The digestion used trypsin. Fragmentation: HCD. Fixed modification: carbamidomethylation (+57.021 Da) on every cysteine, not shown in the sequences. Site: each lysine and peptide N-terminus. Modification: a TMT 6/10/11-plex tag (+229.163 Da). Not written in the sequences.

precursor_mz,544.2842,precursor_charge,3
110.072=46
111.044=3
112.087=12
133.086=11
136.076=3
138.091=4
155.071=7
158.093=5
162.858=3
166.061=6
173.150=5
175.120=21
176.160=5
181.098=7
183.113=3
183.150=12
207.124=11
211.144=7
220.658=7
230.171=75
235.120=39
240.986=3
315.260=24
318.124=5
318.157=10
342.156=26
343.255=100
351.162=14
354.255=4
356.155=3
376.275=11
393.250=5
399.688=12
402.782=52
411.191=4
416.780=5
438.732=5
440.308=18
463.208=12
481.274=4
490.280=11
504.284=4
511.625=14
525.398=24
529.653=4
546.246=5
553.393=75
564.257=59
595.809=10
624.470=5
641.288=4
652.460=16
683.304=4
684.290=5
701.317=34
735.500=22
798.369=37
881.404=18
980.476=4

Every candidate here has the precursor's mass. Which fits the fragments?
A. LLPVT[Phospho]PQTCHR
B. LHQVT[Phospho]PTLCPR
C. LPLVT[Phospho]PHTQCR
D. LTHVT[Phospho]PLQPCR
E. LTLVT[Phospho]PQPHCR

C - LPLVT[Phospho]PHTQCR. Compare the matched b and y ions: 8 for A, 2 for B, 11 for C, 2 for D and 2 for E.

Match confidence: 99%
Ion assignments:
ion	m/z
imm. H	110.072
imm. R-NH3	112.087
y1-NH3	158.093
y1	175.120
internal PL-CO	183.150
internal PH-CO	207.124
internal PL	211.144
cleaved tag	230.171
internal PH	235.120
a1	315.260
y2-NH3	318.124
y5-H2O 2+	342.156
b1	343.255
y5 2+	351.162
y6 2+	399.688
b2	440.308
y3	463.208
parent-H3PO4 3+	511.625
a3	525.398
y4-H2O	546.246
b3	553.393
y4	564.257
y10-H3PO4 2+	595.809
a4	624.470
b4	652.460
y5-H2O	683.304
y5-NH3	684.290
y5	701.317
b5-H3PO4	735.500
y6	798.369
y7-H3PO4	881.404
y8-H3PO4	980.476